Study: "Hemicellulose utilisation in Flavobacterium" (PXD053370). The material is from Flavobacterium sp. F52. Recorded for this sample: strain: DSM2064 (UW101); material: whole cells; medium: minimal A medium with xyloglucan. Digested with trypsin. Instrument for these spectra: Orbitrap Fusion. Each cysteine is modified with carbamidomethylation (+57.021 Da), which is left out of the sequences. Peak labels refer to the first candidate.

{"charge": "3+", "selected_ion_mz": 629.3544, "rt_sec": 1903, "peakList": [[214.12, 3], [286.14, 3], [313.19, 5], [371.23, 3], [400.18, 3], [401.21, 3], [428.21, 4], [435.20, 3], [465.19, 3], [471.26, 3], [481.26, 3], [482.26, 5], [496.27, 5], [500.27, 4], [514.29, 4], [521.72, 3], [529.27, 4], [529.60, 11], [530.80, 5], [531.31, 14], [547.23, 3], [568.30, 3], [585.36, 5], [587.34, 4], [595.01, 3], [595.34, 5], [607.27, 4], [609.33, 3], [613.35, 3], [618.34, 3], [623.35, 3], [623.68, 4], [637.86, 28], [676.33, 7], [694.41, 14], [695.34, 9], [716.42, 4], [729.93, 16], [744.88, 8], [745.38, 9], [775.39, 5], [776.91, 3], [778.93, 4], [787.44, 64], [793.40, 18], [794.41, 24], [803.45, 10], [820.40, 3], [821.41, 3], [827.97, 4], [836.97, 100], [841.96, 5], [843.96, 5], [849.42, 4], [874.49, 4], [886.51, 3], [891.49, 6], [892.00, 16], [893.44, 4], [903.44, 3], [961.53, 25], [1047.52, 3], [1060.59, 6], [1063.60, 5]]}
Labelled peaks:
mz,ion
531.31,y4
716.42,y6 +GK
803.45,y7 +S
874.49,y8 +A
961.53,y9 +S
481.26,y9^2
1060.59,y10 +V
530.80,y10^2
587.34,y11^2 +L
637.86,y12^2 +T
694.41,y13^2 +I
729.93,y14^2 +A
787.44,y15^2 +D
836.97,y16^2 +V
886.51,y17^2 +V
214.12,b2 +NV
313.19,b3 +V
428.21,b4 +D
514.29,y4-NH3
778.93,y15-NH3^2
827.97,y16-H2O^2
623.35,precursor-H2O^3
623.68,precursor-NH3^3
286.14,int VDA
371.23,int LVSA
401.21,int DAIT
Sequence: NVVDAITLVSASGKPMKR
Confidence in the match: 99%
Elemental formula: C81H144N24O25S
Calculated mass: 1885.0455 Da
Error: -2.2 ppm
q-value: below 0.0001
Neutral mass: 1885.041 Da